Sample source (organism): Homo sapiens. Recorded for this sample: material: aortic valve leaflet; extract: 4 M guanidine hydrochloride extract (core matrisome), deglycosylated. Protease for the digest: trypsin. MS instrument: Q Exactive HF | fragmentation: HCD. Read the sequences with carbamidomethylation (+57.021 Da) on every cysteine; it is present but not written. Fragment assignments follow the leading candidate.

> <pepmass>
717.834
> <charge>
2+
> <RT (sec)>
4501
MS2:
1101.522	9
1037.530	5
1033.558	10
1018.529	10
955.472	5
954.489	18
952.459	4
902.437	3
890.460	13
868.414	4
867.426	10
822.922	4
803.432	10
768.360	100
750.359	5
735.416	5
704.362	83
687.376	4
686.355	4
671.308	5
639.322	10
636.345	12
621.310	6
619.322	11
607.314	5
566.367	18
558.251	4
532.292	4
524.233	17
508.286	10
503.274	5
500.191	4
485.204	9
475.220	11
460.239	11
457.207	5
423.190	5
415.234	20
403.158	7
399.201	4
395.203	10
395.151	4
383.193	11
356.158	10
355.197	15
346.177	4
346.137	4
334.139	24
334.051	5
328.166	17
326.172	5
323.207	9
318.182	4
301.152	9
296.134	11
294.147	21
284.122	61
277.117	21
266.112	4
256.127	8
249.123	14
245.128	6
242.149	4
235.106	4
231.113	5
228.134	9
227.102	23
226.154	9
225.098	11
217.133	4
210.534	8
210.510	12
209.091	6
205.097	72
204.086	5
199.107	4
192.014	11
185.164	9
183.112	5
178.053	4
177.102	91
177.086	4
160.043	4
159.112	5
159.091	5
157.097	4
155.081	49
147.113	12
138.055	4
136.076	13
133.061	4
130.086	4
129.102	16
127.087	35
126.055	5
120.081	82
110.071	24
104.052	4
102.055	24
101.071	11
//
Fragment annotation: 147.113 = y1, 294.147 = y2, 423.190 = y3, 524.233 = y4, 671.308 = y5, 768.360 = y6, 867.426 = y7, 1101.522 = y9, 205.097 = b2, 334.139 = b3, 129.102 = y1-H2O, 130.086 = y1-NH3, 277.117 = y2-NH3, 460.239 = y4-CH4SO, 704.362 = y6-CH4SO, 803.432 = y7-CH4SO, 890.460 = y8-CH4SO, 1037.530 = y9-CH4SO, 177.102 = a2, 328.166 = internal PFT-H2O, 346.177 = internal PFT, 475.220 = internal PFTE, 102.055 = imm. E, 104.052 = imm. M, 120.081 = imm. F
Call: GFEFSVPFTEM[Oxidation]K 0.99
PTMs: oxidation on M11
Protein's organism: Homo sapiens
Order not shown by the fragments: G1-F2, F4-S5